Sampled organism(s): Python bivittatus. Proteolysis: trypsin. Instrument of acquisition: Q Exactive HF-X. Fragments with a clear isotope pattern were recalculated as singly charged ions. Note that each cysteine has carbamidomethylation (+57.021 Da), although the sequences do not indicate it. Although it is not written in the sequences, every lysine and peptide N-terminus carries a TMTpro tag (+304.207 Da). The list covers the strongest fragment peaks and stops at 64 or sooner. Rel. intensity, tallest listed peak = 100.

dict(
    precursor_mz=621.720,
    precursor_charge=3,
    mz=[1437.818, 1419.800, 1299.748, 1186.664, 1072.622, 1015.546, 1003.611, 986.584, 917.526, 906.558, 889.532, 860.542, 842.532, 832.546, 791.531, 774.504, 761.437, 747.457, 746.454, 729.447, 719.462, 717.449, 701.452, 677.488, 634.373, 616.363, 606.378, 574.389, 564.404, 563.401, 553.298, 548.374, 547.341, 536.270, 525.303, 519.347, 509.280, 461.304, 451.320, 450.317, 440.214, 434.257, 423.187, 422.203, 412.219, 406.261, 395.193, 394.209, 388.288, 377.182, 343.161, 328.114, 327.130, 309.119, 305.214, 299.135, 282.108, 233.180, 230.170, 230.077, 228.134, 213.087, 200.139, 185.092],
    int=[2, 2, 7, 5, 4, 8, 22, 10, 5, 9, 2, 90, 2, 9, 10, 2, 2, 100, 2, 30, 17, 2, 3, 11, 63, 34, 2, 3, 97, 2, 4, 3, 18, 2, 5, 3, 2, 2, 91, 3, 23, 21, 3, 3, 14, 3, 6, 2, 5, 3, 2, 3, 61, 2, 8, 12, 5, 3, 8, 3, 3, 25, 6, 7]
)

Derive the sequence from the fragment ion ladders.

Neutral mass 1862.138 Da (precursor m/z 621.720, 3+).

y ions read from the C-terminal end; the starting point is water plus a proton (19.018):
y1 451.320: +432.302 = K(+304.21)
y2 564.404: +113.084 = L/I
y3 677.488: +113.084 = L/I
y4 791.531: +114.043 = N
y5 906.558: +115.027 = D
y6 1003.611: +97.053 = P
Step from the last y ion to MH+: 859.53 = an unread stretch

Stepping through the b ions from the N-terminus, beginning from a proton (1.007):
b1 434.257: +433.250 = E with the terminal +304.21
b2 547.341: +113.084 = L/I
b3 634.373: +87.032 = S
b4 747.457: +113.084 = L/I
b5 860.542: +113.085 = L/I
b7 1072.622: +212.080 = possibly D + P
b8 1186.664: +114.042 = N
b9 1299.748: +113.084 = L/I
(MH+ - H2O) less the final b ion: 545.39 = possibly K(+304.21) + L/I

Matched peptide: EISLLPDNLLK. Calculated mass: 1862.137 Da. The steps do not tell L from I, so the letters chosen there are not shown by the ladders.

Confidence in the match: 0.99
Ion assignments: 747.46 b4; 564.40 y2; 451.32 y1; 860.54 b5; 634.37 b3; 327.13 internal PDN; 616.36 b3-H2O; 729.45 b4-H2O; 213.09 internal PD; 440.21 internal LPDN; 1003.61 y6; 434.26 b1; 547.34 b2; 719.46 a4; 677.49 y3; 986.58 y6-NH3; 791.53 y4; 832.55 a5; 906.56 y5; 305.21 cleaved tag; 185.09 internal PD-CO; 1299.75 b9; 200.14 internal NL-CO; 1186.66 b8; 1072.62 b7; 553.30 internal PDNLL; 519.35 a2; 228.13 internal NL; 230.08 internal DN; 406.26 a1; 889.53 y5-NH3; 774.50 y4-NH3; 842.53 b5-H2O; 606.38 a3; 343.16 internal DNL